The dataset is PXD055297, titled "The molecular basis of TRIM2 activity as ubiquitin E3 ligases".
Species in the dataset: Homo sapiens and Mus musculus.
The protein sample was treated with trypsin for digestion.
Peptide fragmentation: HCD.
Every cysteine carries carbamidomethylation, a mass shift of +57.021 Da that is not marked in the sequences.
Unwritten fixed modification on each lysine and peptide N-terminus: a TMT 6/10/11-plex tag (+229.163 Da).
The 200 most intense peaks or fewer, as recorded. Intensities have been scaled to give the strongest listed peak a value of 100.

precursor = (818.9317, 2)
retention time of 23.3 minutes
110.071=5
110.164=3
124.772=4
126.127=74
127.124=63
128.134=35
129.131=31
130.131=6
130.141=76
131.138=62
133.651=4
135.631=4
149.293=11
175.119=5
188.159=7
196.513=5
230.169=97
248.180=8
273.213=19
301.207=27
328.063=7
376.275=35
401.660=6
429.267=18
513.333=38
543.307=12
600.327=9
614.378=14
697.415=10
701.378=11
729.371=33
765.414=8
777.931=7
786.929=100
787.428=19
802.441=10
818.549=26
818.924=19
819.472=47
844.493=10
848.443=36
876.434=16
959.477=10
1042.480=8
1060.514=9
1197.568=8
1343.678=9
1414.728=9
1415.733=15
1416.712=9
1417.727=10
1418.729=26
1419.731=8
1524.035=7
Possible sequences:
1. AQNGEFM(ox)THK (0.99)
Modified residues: oxidation on M7
Calculated monoisotopic mass: 1635.8445 Da
Intensity explained: 75%
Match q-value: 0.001
Residues the ladder does not order: none
Fragment ions:
- 110.071: Imm-H
- 126.127: reporter
- 127.124: reporter
- 128.134: reporter
- 129.131: reporter
- 130.131: reporter
- 130.141: reporter
- 131.138: reporter
- 230.169: tag ion
- 273.213: a1+
- 301.207: b1+
- 376.275: y1+
- 429.267: b2+
- 513.333: y2+
- 543.307: b3+
- 600.327: b4+
- 614.378: y3+
- 697.415: y4-CH4SO+
- 701.378: a5+
- 729.371: b5+
- 786.929: parent-CH4SO++
- 787.428: parent-CH4SO++ isotope
- 818.924: parent++
- 848.443: a6+
- 876.434: b6+
- 959.477: b7-CH4SO+